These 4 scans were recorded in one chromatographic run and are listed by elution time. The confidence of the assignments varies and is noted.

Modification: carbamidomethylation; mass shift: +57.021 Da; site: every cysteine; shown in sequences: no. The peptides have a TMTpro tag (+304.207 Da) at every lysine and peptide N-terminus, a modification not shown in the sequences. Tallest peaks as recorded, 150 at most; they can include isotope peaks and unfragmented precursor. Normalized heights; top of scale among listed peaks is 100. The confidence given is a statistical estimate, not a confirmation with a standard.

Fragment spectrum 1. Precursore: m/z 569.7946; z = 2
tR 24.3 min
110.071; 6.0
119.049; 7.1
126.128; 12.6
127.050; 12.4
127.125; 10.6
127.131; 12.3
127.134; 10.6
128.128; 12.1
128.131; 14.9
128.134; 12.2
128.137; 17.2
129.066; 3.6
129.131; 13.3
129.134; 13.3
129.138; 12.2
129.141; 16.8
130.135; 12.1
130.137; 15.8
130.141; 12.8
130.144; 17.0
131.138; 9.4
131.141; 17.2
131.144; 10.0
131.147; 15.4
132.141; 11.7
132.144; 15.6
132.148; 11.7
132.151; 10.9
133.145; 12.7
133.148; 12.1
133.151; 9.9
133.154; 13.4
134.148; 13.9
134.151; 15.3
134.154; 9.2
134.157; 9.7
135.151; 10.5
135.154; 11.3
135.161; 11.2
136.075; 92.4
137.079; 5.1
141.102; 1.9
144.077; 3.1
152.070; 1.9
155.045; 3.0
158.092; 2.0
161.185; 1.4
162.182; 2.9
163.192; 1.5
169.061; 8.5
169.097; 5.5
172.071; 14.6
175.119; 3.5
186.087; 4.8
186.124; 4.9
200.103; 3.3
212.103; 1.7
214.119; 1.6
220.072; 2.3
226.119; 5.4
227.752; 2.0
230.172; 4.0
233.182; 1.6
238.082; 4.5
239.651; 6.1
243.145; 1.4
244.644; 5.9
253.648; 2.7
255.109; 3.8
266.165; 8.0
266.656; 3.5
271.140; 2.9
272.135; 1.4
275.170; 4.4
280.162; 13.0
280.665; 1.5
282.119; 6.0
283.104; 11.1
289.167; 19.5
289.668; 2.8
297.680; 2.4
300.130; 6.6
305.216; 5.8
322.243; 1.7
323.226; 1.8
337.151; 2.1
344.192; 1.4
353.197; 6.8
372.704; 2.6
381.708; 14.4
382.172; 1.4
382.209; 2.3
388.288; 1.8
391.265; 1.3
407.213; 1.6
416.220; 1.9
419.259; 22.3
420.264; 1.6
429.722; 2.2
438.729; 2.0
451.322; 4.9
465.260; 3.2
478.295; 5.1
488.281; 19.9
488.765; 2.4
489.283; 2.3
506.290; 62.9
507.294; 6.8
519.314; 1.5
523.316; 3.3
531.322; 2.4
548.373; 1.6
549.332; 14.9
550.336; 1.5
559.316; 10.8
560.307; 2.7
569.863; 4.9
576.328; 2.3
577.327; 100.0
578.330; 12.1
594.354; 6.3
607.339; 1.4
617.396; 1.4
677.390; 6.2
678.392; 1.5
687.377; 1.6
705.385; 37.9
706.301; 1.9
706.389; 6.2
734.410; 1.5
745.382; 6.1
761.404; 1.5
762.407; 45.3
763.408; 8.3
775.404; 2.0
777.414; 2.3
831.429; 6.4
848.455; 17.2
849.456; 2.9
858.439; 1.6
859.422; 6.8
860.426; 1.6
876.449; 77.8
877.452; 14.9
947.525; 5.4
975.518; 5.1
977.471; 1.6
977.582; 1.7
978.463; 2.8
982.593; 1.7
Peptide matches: none found

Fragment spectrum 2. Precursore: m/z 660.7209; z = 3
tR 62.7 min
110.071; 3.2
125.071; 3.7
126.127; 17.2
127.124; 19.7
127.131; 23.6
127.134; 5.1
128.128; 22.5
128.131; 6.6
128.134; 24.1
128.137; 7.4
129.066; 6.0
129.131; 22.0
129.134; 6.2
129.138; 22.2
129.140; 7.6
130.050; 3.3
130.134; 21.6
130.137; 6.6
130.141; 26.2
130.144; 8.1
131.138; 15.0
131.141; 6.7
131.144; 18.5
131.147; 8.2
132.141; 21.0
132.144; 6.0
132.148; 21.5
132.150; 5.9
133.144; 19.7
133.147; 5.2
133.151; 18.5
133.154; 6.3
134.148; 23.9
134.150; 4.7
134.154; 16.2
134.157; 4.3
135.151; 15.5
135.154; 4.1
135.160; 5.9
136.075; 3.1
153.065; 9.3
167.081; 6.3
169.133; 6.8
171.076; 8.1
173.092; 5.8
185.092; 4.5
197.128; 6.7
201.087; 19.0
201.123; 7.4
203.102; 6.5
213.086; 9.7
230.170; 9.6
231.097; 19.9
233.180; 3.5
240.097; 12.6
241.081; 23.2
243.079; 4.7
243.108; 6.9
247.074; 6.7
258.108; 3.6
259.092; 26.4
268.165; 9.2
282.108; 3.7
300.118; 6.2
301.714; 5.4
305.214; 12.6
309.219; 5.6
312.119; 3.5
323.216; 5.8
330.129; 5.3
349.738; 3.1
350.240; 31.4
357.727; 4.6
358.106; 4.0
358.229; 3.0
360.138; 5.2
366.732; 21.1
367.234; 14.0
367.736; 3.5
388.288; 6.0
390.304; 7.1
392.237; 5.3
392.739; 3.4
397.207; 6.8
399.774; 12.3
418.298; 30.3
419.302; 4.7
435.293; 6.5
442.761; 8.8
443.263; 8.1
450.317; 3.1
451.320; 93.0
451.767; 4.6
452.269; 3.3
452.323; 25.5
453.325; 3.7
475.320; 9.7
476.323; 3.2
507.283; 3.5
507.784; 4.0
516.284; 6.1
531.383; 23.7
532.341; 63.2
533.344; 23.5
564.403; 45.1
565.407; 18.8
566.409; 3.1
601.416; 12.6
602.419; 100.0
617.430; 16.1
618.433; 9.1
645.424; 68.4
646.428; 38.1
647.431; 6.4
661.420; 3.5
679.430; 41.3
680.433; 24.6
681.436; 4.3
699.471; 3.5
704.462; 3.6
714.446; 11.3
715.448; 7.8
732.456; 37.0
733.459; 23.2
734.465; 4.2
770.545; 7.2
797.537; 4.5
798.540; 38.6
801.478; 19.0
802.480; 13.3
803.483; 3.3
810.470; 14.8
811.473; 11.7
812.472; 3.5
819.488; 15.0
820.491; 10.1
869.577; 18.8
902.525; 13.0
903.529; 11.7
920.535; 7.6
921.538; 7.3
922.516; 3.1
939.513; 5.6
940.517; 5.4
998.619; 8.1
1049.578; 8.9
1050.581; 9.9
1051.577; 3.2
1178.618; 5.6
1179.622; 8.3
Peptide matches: unidentified

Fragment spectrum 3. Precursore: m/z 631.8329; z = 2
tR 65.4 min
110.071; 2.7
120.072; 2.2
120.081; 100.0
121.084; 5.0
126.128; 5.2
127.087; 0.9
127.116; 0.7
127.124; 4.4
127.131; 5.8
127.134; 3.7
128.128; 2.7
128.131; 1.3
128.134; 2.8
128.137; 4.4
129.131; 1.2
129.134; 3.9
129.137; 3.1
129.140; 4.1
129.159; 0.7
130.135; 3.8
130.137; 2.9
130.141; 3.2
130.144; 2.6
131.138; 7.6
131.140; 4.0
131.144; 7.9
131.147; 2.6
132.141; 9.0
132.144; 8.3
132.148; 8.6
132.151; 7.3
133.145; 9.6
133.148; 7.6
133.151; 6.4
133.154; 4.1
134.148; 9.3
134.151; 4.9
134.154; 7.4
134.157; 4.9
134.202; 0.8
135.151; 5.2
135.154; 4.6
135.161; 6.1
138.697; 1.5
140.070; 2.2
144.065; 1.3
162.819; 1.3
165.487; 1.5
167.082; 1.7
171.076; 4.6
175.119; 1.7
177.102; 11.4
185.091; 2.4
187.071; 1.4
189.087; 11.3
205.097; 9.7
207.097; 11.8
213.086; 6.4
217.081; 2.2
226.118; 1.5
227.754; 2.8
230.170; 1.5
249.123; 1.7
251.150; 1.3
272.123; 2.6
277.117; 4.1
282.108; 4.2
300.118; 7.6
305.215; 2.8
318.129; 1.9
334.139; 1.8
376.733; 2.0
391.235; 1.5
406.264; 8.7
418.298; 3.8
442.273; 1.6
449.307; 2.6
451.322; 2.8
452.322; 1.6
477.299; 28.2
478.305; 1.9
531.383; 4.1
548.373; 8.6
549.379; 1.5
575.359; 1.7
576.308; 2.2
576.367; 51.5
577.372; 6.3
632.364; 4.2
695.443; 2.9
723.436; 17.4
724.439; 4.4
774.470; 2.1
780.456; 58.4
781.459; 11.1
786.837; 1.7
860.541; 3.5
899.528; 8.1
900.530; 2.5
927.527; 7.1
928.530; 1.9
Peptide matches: none found

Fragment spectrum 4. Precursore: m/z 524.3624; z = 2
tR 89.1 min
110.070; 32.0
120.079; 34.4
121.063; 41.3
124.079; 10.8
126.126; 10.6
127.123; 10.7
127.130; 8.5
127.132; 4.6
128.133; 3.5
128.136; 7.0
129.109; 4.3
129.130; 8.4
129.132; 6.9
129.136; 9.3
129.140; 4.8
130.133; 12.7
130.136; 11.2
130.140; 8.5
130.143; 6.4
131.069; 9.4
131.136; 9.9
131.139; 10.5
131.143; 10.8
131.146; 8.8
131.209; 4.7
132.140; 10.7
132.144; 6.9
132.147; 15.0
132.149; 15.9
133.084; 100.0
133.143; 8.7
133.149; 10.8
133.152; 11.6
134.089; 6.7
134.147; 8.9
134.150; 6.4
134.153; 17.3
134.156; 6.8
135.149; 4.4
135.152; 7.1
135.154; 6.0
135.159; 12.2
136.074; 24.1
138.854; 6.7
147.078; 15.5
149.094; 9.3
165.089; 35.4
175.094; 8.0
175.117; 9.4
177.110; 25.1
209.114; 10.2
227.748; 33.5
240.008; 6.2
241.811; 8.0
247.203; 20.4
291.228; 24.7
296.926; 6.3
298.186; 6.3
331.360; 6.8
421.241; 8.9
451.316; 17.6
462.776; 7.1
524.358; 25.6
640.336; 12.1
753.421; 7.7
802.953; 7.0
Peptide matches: unidentified

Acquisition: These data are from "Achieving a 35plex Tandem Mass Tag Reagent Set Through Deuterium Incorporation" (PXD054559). The sample derives from Homo sapiens. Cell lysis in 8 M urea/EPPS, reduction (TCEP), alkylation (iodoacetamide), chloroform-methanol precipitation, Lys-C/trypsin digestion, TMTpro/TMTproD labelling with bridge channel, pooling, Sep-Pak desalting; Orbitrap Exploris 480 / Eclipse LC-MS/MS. Experimental condition: material: cells. The digestion used trypsin. Fragmentation method: HCD.